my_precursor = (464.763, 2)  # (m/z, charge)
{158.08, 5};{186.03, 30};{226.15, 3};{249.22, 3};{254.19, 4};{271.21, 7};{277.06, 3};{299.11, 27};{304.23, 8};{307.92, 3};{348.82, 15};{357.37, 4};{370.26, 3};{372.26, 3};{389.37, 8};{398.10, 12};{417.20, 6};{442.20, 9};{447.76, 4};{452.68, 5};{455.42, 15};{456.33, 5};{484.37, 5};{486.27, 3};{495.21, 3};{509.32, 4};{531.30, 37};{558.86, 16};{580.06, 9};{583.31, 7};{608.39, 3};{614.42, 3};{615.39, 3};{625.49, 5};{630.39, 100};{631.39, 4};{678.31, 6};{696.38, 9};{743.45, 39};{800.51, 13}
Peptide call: [+57.0215]-AGIVNLER - 0.80; alternatively other - 0.20
Observed mass: 927.511 Da
Marked peaks:
- 186.03: b2
- 271.21: a3
- 299.11: b3
- 304.23: y2
- 370.26: a4
- 372.26: y6^2+
- 398.10: b4
- 417.20: y3
- 484.37: a5
- 495.21: b5-NH3
- 531.30: y4
- 608.39: b6-NH3
- 625.49: b6
- 630.39: y5
- 631.39: y5 M+1
- 743.45: y6
- 800.51: y7

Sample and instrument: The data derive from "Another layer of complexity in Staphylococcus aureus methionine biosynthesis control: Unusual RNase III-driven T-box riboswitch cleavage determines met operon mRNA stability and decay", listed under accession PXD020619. The sample was sourced from Staphylococcus aureus subsp. aureus str. Newman. The sample: strain: Newman; material: cells; medium: chemically defined medium without methionine; treatment: methionine addition after methionine deprivation; dose: 10 mM methionine; time: 240 min after methionine addition; method: Orbitrap Elite, label-free. Protease used: trypsin. Dissociation method: CID. The fragment scans are low resolution (about ±0.5 m/z).